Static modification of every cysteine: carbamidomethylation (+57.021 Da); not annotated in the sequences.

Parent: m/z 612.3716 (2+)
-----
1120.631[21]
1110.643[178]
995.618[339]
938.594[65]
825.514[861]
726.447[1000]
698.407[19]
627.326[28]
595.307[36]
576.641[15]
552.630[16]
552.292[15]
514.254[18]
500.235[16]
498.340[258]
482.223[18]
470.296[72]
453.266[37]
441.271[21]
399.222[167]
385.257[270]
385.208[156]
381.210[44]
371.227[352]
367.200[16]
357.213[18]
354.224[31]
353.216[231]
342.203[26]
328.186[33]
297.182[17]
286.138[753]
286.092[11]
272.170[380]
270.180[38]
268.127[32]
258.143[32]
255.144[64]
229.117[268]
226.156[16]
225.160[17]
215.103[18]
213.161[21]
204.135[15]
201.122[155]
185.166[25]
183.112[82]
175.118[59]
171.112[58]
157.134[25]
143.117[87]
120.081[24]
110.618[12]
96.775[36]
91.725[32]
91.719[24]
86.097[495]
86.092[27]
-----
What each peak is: immonium L/I = 86.10, internal GL-CO = 143.12, internal GL = 171.11, y1 = 175.12, internal LV-CO = 185.17, a2 = 201.12, internal LV = 213.16, internal VD = 215.10, b2 = 229.12, y2-NH3 = 255.14, a3 = 258.14, b3-H2O = 268.13, internal GLV = 270.18, y2 = 272.17, b3 = 286.14, internal LVD = 328.19, internal DLI = 342.20, a4 = 371.23, b4-H2O = 381.21, internal DGLV = 385.21, y3 = 385.26, b4 = 399.22, internal LVDL = 441.27, y4 = 498.34, b6-H2O = 595.31, y6 = 726.45, y7 = 825.51, y8 = 938.59, y9 = 995.62, y10 = 1110.64
Best hit: LDGLVDLIIPR
Match probability: 50%
Other possibilities: LDGIVDLIIPR, 50%
Measured neutral mass: 1222.729 Da

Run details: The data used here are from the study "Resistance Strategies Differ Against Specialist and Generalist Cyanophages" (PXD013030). Experimental condition: organism: Synechococcus; treatment: cyanophage infection. The proteins underwent trypsin digestion. Fragmentation was carried out by HCD, with Q Exactive as the instrument.